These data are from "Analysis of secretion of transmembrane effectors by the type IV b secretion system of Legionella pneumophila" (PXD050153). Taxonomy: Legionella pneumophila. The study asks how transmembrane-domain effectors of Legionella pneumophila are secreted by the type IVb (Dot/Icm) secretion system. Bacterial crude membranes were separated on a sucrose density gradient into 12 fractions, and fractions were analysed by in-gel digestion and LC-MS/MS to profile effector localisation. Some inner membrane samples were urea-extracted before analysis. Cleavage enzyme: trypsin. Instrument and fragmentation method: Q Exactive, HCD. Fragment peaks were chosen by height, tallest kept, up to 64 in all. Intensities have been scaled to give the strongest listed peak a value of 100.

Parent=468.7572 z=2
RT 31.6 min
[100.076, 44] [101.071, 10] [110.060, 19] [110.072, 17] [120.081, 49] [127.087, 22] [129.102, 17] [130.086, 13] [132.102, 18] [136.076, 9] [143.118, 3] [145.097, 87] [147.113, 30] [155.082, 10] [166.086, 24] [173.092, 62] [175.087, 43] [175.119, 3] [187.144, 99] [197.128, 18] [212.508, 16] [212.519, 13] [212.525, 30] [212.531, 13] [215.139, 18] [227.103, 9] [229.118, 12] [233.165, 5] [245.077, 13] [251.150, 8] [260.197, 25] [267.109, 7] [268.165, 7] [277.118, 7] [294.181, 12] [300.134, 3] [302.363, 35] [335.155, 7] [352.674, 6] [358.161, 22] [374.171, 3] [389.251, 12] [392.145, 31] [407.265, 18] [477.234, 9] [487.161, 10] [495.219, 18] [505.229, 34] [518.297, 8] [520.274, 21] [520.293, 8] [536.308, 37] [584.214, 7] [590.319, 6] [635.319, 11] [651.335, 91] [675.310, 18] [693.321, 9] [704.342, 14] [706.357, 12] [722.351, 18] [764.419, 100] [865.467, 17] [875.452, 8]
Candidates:
* ATLDEFIK, 99%
PTMs: none
Chemical formula: C43H69N9O14
Calculated monoisotopic mass: 935.4964 Da
Precursor mass error: +3.7 ppm
Share of listed intensity explained: 60%
Backbone bonds with an ion: 7 of 7
Protein match: UDP-N-acetylmuramate--L-alanine ligase (murC, Q5ZSA5)
Location: 438-445
Organism: Legionella pneumophila
Observed mass: 935.500 Da
Order not fixed by the main ion series: none
Fragment ions:
immonium F: 120.081
y1-H2O: 129.102
y1-NH3: 130.086
a2: 145.097
y1: 147.113
b2-H2O: 155.082
b2: 173.092
internal TL-CO: 187.144
internal TL-H2O: 197.128
internal TL: 215.139
internal LD: 229.118
internal DE: 245.077
y2: 260.197
b3-H2O: 268.165
internal EF: 277.118
internal LDE: 358.161
internal DEF: 392.145
y3: 407.265
internal LDEF: 505.229
y4-H2O: 518.297
y4: 536.308
y5: 651.335
y6: 764.419
y7: 865.467